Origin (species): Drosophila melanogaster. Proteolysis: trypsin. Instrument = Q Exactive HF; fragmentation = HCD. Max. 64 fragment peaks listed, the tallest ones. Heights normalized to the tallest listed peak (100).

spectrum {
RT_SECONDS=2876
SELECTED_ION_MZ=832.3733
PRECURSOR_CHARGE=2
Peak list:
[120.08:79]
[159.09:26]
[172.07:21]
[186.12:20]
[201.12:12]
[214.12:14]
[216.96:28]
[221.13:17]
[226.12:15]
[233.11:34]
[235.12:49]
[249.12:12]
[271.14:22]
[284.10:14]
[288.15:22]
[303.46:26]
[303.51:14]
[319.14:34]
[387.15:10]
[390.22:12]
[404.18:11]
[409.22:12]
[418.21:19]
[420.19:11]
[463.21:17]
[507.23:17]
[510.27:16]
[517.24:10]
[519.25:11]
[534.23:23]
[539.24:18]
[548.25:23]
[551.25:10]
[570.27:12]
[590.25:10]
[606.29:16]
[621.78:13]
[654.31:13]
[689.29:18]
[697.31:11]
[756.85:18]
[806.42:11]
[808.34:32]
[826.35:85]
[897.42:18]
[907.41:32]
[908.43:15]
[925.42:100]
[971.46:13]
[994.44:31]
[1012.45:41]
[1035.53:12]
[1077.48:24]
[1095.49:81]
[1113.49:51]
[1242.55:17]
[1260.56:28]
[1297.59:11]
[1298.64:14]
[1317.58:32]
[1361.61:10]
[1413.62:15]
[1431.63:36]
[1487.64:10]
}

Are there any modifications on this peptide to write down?
No modifications to list.

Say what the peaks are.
{"b9": 925.42, "b8": 826.35, "b11-H2O": 1095.49, "F immonium": 120.08, "b11": 1113.49, "b2": 235.12, "b10": 1012.45, "b14": 1431.63, "y2": 233.11, "internal NFG": 319.14, "b8-H2O": 808.34, "b9-H2O": 907.41, "b13": 1317.58, "b10-H2O": 994.44, "b12": 1260.56, "y5-NH3": 534.23, "b11-H2O++": 548.25, "b3-H2O": 288.15, "internal GNV": 271.14, "internal GN": 172.07, "internal NV-CO": 186.12, "internal FGNV": 418.21, "b15-H2O++": 756.85, "a9": 897.42, "b12-H2O": 1242.55, "b5": 507.23, "b9++": 463.21, "internal TF-CO": 221.13, "b14-H2O": 1413.62, "internal NV": 214.12, "b12-H2O++": 621.78, "b6": 654.31, "internal TF": 249.12, "internal ASNF": 420.19, "y4": 404.18, "internal PASNF": 517.24, "y5": 551.25, "y4-NH3": 387.15}

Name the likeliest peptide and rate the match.
HPASNFGDVSTFGNVD (0.99)

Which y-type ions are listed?
y2, y4 and y5.

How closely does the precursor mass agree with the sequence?
The m/z should be 832.3710 in theory, so the error is +2.8 ppm.

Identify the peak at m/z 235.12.
The m/z 235.12 peak is b2, meaning the first 2 residues (HP), charge 1+.